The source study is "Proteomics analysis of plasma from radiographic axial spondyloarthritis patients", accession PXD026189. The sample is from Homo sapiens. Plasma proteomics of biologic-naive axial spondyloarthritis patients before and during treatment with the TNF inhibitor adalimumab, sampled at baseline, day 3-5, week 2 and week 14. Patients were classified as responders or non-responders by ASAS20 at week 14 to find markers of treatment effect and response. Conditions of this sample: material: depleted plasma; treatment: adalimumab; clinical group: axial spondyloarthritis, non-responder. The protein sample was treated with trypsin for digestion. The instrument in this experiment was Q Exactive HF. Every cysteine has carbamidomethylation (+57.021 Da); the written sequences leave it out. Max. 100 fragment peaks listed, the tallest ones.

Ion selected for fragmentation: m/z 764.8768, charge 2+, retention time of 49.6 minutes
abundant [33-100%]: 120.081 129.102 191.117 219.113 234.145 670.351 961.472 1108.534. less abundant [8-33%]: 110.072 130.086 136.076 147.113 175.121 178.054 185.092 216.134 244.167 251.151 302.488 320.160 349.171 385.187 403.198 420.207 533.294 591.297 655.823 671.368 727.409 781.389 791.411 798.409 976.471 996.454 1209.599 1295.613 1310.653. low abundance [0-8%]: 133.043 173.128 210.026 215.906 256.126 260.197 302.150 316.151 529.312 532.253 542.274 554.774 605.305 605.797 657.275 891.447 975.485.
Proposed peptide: FATTFYQHLADSK
Probability: 99%
Other possibilities: none close
Mods: none | Elemental formula: C71H101N17O21 | Error: +2.1 ppm | Bond coverage: 11 of 12 | From protein: Antithrombin-III (SERPINC1, P01008) | Location: 90-102 | Species: Homo sapiens | Precursor neutral mass: 1527.739 Da | Residues the ladder does not order: F1-A2
Ion assignments: 120.081 [immonium F]; 234.145 [y2]; 219.113 [b2]; 961.472 [y8]; 191.117 [a2]; 670.351 [y6]; 129.102 [y1-H2O]; 1108.534 [y9]; 1209.599 [y10]; 798.409 [y7]; 320.160 [b3]; 533.294 [y5]; 136.076 [immonium Y]; 781.389 [y7-NH3]; 403.198 [b4-H2O]; 420.207 [y4]; 147.113 [y1]; 251.151 [int HL]; 1295.613 [b11]; 130.086 [y1-NH3]; 655.823 [y11^2]; 349.171 [y3]; 216.134 [y2-H2O]; 110.072 [immonium H]; 996.454 [b8]; 554.774 [y9^2]; 302.150 [b3-H2O]; 542.274 [int YQHL]; 605.305 [y10^2]